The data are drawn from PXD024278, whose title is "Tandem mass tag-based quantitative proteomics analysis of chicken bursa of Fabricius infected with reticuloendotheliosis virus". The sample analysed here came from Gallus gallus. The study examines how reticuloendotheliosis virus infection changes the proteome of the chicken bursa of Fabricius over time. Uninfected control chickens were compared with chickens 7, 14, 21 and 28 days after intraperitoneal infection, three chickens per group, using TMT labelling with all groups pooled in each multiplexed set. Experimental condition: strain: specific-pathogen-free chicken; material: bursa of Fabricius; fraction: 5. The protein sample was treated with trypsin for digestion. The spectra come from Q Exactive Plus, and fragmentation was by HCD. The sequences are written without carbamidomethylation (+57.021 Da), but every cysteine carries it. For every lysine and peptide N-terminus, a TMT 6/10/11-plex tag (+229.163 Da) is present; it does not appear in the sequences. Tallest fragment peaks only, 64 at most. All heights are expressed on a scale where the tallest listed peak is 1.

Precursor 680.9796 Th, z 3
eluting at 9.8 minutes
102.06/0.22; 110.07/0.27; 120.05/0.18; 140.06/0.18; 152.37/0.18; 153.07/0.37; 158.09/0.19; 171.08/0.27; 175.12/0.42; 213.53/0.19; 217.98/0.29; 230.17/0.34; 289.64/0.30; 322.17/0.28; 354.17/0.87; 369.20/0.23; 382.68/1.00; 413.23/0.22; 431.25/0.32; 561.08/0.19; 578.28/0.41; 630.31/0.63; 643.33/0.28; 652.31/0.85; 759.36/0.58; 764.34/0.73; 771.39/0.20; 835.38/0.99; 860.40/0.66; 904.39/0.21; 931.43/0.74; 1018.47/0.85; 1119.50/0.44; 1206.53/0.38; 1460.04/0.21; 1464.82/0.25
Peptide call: NSM[+15.9949]EGASTSATENFGHR [99%]
Mods: oxidation on M3 | Formula: C79[13C]4H130N25[15N]O32S | Calculated mass: 2039.9170 Da | Mass error: -0.0 ppm | Matched intensity: 59% | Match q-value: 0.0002 | Species: Gallus gallus | Observed mass: 2039.917 Da | Order taken from the database: N1-S2, E4-G5, N13-F14, G15-H16
Marked peaks: 102.06 imm E, 110.07 imm H, 158.09 y1-NH3, 175.12 y1, 230.17 intact tag, 369.20 y3, 413.23 b2-H2O, 431.25 b2, 578.28 b3, 630.31 y5, 759.36 y6, 764.34 b5, 835.38 b6, 860.40 y7, 904.39 b7-H2O, 931.43 y8, 1018.47 y9, 1119.50 y10, 1206.53 y11